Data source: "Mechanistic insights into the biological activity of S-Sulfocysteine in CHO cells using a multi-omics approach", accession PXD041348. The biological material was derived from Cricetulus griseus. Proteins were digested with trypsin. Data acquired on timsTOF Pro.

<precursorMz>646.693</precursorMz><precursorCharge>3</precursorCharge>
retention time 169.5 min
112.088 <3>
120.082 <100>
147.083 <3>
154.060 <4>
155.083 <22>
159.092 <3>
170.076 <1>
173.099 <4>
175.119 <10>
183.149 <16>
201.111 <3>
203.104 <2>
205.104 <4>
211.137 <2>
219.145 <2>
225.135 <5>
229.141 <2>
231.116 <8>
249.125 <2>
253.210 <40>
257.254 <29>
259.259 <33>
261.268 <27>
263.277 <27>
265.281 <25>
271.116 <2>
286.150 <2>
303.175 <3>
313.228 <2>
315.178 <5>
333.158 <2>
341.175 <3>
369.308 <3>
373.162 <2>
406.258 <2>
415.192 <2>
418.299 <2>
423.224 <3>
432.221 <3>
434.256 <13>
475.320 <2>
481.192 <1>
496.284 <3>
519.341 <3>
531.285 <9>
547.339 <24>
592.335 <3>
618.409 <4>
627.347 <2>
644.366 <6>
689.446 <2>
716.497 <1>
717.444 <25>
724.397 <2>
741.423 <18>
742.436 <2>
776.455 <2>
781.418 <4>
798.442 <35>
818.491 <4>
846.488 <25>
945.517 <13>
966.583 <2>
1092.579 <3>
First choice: [TMTpro]-ELVAEFFGPLVEQR
Estimated confidence: 0.99
Could also be: none in contention
Share of listed intensity explained: 50% | Cleavages seen: 12 of 13 | Protein: EKC/KEOPS complex subunit GON7-like (LOC113836166, A0A8C2N142) | Location: 42-55 | Organism: Cricetulus griseus | Residues whose order the peaks leave open: V3-A4
Explained peaks: {"112.088": "immonium R-NH3", "120.082": "immonium F", "175.119": "y1", "286.150": "y2-NH3", "303.175": "y2", "406.258": "a1", "415.192": "y3-NH3", "432.221": "y3", "434.256": "b1", "519.341": "a2", "531.285": "y4", "547.339": "b2", "618.409": "a3", "627.347": "y5-NH3", "644.366": "y5", "689.446": "a4", "717.444": "b4", "724.397": "y6-NH3", "741.423": "y6", "781.418": "y7-NH3", "798.442": "y7", "818.491": "a5", "846.488": "b5", "945.517": "y8", "1092.579": "y9"}